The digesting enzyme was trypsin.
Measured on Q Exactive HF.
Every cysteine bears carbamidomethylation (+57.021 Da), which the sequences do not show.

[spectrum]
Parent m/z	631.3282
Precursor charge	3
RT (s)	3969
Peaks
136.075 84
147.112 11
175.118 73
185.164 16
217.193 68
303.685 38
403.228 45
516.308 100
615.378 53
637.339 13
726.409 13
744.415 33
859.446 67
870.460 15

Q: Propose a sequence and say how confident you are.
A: {"KQQLLDSGYDEVIIDR": "99%"}

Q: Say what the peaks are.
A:
ion	m/z
immonium Y	136.075
y1	175.118
y3	403.228
y4	516.308
y5	615.378
b6	726.409
y6	744.415
y7	859.446
b8	870.460

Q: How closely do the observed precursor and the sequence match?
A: With a calculated m/z of 631.3302, the error comes to -3.1 ppm.

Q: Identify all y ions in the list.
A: y1, y3, y4, y5, y6 and y7.

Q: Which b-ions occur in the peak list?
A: b6 and b8.

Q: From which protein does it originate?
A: Zinc-binding dehydrogenase (IGS65_002760, A0AAX1K3X7), residues 182 to 197.